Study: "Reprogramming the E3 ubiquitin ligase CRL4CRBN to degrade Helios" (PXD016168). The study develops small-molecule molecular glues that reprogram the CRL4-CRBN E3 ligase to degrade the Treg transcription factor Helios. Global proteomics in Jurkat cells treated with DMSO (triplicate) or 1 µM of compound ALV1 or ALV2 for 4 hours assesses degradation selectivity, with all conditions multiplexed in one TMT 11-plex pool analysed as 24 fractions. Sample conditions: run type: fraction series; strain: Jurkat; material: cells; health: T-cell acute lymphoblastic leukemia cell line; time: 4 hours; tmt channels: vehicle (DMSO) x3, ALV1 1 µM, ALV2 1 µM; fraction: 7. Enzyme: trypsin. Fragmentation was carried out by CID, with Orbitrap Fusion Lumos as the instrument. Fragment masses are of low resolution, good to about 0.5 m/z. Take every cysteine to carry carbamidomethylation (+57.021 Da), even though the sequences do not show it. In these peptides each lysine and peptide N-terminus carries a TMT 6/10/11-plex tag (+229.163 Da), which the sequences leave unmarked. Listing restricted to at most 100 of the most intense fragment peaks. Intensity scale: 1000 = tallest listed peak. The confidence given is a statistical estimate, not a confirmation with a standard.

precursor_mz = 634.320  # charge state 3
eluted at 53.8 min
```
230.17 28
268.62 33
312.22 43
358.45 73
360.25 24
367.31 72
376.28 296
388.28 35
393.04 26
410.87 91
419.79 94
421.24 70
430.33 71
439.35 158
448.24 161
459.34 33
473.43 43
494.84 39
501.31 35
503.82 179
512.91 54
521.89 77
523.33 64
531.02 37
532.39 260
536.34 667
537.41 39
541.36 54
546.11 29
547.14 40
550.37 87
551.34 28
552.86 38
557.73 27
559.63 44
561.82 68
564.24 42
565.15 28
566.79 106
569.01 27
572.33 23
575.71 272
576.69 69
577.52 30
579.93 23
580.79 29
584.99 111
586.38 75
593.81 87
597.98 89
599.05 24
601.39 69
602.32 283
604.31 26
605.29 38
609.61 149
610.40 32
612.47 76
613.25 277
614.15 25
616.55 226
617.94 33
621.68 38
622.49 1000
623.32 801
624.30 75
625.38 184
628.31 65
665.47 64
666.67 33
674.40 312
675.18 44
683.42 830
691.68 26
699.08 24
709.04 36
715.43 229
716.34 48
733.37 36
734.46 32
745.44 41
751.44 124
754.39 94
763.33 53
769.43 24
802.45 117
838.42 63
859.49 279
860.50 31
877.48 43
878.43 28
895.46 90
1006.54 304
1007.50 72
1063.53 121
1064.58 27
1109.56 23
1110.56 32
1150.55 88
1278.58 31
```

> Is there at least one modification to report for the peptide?
No.

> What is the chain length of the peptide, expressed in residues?
Residue count: 13.

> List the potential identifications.
DQLESGFGSQSCK
Probability: 99%

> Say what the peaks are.
y1 = 376.28, y5^2 = 419.79, y6-18^2 = 439.35, y6^2 = 448.24, b2 = 473.43, b7^2 = 503.82, y7^2 = 521.89, b8^2 = 532.39, y2 = 536.34, y2 M+1 = 537.41, y8^2 = 550.37, b9-18^2 = 566.79, b9^2 = 575.71, y9-18^2 = 584.99, b3 = 586.38, y9^2 = 593.81, b11-18^2 = 674.40, b11^2 = 683.42, b4 = 715.43, b4 M+1 = 716.34, y4 = 751.44, b12-18^2 = 754.39, b12^2 = 763.33, b5 = 802.45, y5 = 838.42, b6 = 859.49, b6 M+1 = 860.50, y6 = 895.46, b7 = 1006.54, b7 M+1 = 1007.50, b8 = 1063.53, b8 M+1 = 1064.58, b9 = 1150.55, b10 = 1278.58